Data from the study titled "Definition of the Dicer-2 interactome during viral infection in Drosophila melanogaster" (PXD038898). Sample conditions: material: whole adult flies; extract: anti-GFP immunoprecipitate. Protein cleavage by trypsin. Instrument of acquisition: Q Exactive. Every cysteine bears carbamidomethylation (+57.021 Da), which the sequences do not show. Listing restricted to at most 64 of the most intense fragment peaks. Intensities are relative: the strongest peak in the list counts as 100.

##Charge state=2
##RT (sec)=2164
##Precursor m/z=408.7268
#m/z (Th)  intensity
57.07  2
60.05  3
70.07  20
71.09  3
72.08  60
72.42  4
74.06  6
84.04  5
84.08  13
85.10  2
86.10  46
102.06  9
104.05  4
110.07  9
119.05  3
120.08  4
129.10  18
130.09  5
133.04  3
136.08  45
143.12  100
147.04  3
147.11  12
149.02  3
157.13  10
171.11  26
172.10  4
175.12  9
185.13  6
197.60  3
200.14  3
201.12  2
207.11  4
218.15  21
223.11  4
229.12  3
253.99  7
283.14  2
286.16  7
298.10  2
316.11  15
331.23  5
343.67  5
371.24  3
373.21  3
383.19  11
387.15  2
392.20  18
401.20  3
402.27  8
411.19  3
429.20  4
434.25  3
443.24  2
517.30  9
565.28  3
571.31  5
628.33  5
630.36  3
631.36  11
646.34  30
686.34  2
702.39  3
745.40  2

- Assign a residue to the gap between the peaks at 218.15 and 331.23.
  The gap comes to 113.08. The residue that fits is leucine or isoleucine (L/I), residue mass 113.08.

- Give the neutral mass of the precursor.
  815.439 Da = 2 × (m/z − 1.00728).

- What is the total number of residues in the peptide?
  Its length is 8 residues.

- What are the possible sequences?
    AVEDAIAK (prob. 0.99)

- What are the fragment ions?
  72.08: imm(V), 84.04: imm(E-H2O), 84.08: imm(K-NH3), 86.10: imm(L/I), 102.06: imm(E), 129.10: y(1)-H2O, 130.09: y(1)-NH3, 143.12: a(2), 147.11: y(1), 157.13: int(AI-CO), 171.11: b(2), 185.13: int(AI), 200.14: y(2)-H2O, 201.12: y(2)-NH3, 218.15: y(2), 229.12: int(VE), 298.10: int(EDA-H2O), 316.11: int(EDA), 331.23: y(3), 373.21: y(7) 2+, 402.27: y(4), 429.20: int(EDAI), 517.30: y(5), 628.33: y(6)-H2O, 646.34: y(6), 745.40: y(7)

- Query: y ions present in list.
  y1, y2, y3, y4, y5, y6 and y7.

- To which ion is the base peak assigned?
  mz=143.12; ion=a(2); description=the first 2 residues (AV), charge 1+, minus CO

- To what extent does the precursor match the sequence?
  Taking 408.7267 as the calculated m/z, the error equals +0.2 ppm.